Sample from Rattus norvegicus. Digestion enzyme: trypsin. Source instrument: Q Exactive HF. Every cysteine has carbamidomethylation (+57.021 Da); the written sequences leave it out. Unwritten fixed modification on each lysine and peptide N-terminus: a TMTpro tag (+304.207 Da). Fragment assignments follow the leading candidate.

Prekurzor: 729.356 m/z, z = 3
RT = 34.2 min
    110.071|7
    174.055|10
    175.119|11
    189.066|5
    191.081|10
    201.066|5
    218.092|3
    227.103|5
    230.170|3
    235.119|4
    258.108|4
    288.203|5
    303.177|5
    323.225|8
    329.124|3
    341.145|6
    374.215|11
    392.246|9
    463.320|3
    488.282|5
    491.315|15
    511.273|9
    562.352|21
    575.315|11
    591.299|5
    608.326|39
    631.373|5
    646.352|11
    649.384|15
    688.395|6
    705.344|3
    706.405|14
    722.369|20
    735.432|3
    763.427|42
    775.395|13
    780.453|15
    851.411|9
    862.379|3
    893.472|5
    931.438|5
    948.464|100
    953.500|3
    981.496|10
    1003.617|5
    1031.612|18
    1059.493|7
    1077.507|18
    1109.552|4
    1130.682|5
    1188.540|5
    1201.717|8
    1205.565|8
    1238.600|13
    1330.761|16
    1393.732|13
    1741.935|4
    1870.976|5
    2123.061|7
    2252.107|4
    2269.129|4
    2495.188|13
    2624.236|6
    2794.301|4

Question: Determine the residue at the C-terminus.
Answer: R (arginine).

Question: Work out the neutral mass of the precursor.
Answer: 2185.046 Da = 3 × (m/z − 1.00728).

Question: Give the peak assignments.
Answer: 175.119: y1, 303.177: y2, 374.215: y3, 511.273: y4, 608.326: y5, 722.369: y6, 851.411: y7, 948.464: y8, 1077.507: y9, 1205.565: y10, 392.246: b1, 491.315: b2, 562.352: b3, 649.384: b4, 706.405: b5, 763.427: b6, 981.496: b7, 1109.552: b8, 1238.600: b9, 591.299: y5-NH3, 705.344: y6-NH3, 931.438: y8-NH3, 1059.493: y9-H2O, 1188.540: y10-NH3, 631.373: b4-H2O, 688.395: b5-H2O, 463.320: a2, 735.432: a6, 953.500: a7, 227.103: internal EP, 235.119: internal PH, 258.108: internal QE, 341.145: internal PEN, 110.071: H immonium

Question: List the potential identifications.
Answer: SVASGGW(+31.99)QEPENPHAQR
Posterior probability: 0.90

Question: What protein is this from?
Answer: Dynactin subunit 4 (Dctn4, Q9QUR2), residues 127 to 143.

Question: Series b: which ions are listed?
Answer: b1, b2, b3, b4, b5, b6, b7, b8 and b9.

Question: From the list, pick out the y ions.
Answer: y1, y2, y3, y4, y5, y6, y7, y8, y9 and y10.